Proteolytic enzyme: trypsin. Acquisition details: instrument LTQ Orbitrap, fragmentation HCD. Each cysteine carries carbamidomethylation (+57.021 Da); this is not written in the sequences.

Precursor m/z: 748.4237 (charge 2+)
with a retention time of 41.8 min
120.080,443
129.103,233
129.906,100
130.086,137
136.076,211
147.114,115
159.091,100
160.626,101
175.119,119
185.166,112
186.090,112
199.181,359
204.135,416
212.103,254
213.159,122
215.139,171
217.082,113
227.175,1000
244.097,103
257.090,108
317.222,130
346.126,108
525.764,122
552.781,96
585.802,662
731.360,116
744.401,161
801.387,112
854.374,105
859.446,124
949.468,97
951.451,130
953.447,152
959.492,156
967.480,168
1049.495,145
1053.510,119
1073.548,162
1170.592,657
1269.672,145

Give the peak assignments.
147.114 = y1 | 204.135 = y2 | 317.222 = y3 | 744.401 = y7 | 959.492 = y9 | 1073.548 = y10 | 1170.592 = y11 | 585.802 = y11^2 | 1269.672 = y12 | 227.175 = b2 | 129.103 = y1-H2O | 130.086 = y1-NH3 | 1049.495 = b10-NH3 | 199.181 = a2 | 185.166 = int LV-CO | 212.103 = int PN | 213.159 = int LV

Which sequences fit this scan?
LLVPNSQCGPLIGK [99%]